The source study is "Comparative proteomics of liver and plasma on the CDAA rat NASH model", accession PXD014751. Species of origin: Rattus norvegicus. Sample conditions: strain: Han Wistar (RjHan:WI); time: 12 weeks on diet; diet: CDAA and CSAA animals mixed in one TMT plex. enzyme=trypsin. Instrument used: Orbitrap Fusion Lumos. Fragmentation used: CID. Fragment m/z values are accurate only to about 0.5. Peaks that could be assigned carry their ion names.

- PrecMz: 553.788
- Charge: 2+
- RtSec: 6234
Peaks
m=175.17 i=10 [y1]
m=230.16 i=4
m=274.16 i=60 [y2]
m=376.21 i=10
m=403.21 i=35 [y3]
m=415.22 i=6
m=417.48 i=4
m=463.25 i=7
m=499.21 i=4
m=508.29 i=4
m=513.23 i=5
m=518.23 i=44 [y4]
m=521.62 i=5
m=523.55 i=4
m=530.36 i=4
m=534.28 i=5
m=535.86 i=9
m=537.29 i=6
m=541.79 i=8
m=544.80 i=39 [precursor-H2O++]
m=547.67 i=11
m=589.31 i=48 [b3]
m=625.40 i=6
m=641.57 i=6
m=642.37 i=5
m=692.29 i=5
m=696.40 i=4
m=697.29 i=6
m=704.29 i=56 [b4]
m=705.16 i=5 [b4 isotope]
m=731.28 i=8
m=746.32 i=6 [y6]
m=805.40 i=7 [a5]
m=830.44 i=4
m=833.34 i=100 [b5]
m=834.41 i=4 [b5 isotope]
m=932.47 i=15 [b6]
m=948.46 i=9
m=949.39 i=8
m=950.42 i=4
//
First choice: [TMT6plex]-MIDDEVR
Estimated confidence: very high, 99%
Chemical formula: C43[13C]4H80N11[15N]O16S; Bond coverage: 5 of 6; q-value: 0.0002; From protein: AFG3 like matrix AAA peptidase subunit 2 (Afg3l2, F1LN92); Measured neutral mass: 1105.561 Da; Residues the ladder does not order: I2-D3